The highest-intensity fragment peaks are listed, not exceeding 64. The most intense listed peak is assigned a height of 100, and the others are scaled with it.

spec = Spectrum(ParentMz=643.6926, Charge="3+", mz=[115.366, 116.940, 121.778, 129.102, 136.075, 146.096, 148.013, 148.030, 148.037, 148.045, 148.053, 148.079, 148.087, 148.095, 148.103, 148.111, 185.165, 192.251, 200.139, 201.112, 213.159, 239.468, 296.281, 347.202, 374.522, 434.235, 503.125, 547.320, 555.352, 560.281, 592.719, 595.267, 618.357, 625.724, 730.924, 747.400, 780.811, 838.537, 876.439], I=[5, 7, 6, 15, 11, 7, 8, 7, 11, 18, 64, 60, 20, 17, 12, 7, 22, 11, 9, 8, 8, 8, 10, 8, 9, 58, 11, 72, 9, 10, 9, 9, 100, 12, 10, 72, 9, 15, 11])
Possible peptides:
#1 LIDKVVGITNEEAISTAR, 0.90
Chemical formula: C83H145N23O29; Theoretical neutral mass: 1928.0579 Da; Precursor mass error: -1.0 ppm; Cleavages seen: 7 of 17; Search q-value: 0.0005
Fragment annotation: y6 at 618.357 | y5 at 547.320 | y7 at 747.400 | y4 at 434.235 | b8 at 838.537 | y8 at 876.439 | y3 at 347.202

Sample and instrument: The protease used was trypsin. Instrument for these spectra: Orbitrap Fusion Lumos. The peak lists were processed by MaxQuant, which moves fragments of known charge to their 1+ m/z.